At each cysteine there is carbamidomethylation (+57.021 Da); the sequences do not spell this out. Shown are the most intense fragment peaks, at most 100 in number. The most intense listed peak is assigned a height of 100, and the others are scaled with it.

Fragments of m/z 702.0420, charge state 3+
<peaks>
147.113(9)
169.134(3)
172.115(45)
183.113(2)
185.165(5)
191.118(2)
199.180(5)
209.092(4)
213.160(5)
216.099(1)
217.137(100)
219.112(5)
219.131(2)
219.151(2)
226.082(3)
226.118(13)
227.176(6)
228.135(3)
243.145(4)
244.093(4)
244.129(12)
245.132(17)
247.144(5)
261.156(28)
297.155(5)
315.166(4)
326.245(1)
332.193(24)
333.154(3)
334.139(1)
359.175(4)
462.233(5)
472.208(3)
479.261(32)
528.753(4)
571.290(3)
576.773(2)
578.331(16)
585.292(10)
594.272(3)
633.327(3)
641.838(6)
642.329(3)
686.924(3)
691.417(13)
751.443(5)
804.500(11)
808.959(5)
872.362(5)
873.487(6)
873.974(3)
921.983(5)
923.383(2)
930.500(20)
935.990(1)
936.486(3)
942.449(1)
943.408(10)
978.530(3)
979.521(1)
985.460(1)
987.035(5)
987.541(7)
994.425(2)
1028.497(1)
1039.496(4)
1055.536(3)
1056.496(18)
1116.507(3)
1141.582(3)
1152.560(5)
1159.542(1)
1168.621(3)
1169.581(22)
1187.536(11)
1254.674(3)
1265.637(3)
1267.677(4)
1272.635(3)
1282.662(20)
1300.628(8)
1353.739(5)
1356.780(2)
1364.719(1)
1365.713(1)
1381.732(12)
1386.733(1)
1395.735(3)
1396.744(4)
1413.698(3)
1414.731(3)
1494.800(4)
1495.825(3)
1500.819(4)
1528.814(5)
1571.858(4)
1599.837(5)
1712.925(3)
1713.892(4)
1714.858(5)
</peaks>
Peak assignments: 147.113 y1; 261.156 y2; 332.193 y3; 479.261 y4; 578.331 y5; 691.417 y6; 804.500 y7; 686.924 y12++; 751.443 y13++; 808.959 y14++; 873.487 y15++; 930.500 y16++; 987.035 y17++; 245.132 b2; 359.175 b3; 1116.507 b9; 1187.536 b10; 594.272 b10++; 1300.628 b11; 1413.698 b12; 979.521 b17++; 243.145 y2-H2O; 244.129 y2-NH3; 315.166 y3-NH3; 462.233 y4-NH3; 921.983 y16-NH3++; 978.530 y17-NH3++; 217.137 a2; 1159.542 a10; 1272.635 a11; 185.165 int(LV-CO); 191.118 int(FA-CO); 199.180 int(IL-CO); 213.160 int(LV); 216.099 int(NE-CO); 219.112 int(FA); 219.151 int(VF-CO); 226.082 int(NE-H2O); 227.176 int(IL); 228.135 int(LN); 244.093 int(NE); 247.144 int(VF); 326.245 int(LLV); 333.154 int(FAN); 472.208 int(LNED); 987.541 y17++ 13C
Best hit: MLNEDELRDAILLVFANK (confidence 99%)
Formula: C93H154N24O29S
Cleavages seen: 15 of 17
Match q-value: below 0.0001
Source protein: Uncharacterized protein (DPMN_059123, A0A9D4C3D2)
Protein positions: 56-73
Species: Dreissena polymorpha
Residues whose order the peaks leave open: L7-D9

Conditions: The analysed material came from Dreissena polymorpha. Protease used: trypsin. Instrument: Q Exactive.